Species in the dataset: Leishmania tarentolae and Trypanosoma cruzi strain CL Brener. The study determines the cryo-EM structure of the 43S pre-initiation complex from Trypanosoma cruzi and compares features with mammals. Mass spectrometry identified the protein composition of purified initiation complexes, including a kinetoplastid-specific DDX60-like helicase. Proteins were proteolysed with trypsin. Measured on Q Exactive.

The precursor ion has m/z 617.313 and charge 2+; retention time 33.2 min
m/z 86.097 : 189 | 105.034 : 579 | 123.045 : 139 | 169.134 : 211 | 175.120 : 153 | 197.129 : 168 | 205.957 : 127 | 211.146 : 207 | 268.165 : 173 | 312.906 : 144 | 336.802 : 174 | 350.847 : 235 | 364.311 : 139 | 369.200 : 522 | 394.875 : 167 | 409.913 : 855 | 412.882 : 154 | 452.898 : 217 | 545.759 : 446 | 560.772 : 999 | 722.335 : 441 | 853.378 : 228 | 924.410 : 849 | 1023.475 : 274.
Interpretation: IPVAMTHDGHR
ID confidence: confident, 99%
Modifications: none
Chemical formula: C52H84N18O15S
Calculated monoisotopic mass: 1232.6084 Da
Bond coverage: 7 of 10
From protein: 40S ribosomal protein S4 (Tc00.1047053509683.117, Q4D5P4)
Location: 133-143
Organism: Trypanosoma cruzi
Order taken from the database: T6-D8, G9-H10
Explained peaks:
m/z 86.097 : 189 (imm L/I) | 105.034 : 579 (unassigned) | 123.045 : 139 (unassigned) | 169.134 : 211 (internal PV-CO) | 175.120 : 153 (y1+) | 197.129 : 168 (internal PV) | 205.957 : 127 (unassigned) | 211.146 : 207 (b2+) | 268.165 : 173 (internal PVA) | 312.906 : 144 (unassigned) | 336.802 : 174 (unassigned) | 350.847 : 235 (unassigned) | 364.311 : 139 (unassigned) | 369.200 : 522 (y3+) | 394.875 : 167 (unassigned) | 409.913 : 855 (unassigned) | 412.882 : 154 (unassigned) | 452.898 : 217 (unassigned) | 545.759 : 446 (unassigned) | 560.772 : 999 (y10++) | 722.335 : 441 (y6+) | 853.378 : 228 (y7+) | 924.410 : 849 (y8+) | 1023.475 : 274 (y9+).